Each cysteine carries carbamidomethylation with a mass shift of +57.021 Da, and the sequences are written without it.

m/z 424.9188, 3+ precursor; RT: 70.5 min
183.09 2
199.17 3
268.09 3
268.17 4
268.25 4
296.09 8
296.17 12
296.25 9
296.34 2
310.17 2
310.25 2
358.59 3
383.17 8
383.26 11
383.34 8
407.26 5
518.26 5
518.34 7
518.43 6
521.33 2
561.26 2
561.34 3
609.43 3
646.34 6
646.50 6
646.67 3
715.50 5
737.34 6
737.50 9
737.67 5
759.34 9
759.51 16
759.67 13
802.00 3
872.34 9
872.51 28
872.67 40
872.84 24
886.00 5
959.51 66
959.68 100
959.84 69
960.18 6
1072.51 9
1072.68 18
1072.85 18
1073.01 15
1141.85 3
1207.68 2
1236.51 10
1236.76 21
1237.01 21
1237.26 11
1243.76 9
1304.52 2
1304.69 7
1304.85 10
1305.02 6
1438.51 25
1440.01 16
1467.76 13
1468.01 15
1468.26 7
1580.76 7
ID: EALSLLKEEIK
ID confidence: secure, 99%
Other contenders: none
Mods: none
Chemical formula: C57H101N13O19
Calculated mass: 1271.7337 Da
Precursor error: +0.7 ppm
Intensity explained: 29%
Backbone bonds with an ion: 6 of 10
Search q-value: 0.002
Neutral mass: 1271.735 Da
Order not fixed by the main ion series: E1-A2, E8-K11
Interpreted peaks: 183.09 -> b(2)-H2O, 296.17 -> b(3)-H2O, 358.59 -> y(9)+++, 383.26 -> b(4)-H2O, 518.34 -> y(4), 609.43 -> b(6)-H2O, 646.50 -> y(5), 737.50 -> b(7)-H2O, 759.51 -> y(6), 872.67 -> y(7), 959.68 -> y(8), 1072.85 -> y(9)

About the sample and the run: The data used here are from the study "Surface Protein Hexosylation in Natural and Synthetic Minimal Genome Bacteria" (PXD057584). Organisms in this study: Mycoplasmoides genitalium G37 and Mycoplasma mycoides subsp. capri str. GM12. Digest: trypsin. Instrument used: LTQ Orbitrap Velos Pro. Expect fragment mass errors of up to 0.5 m/z.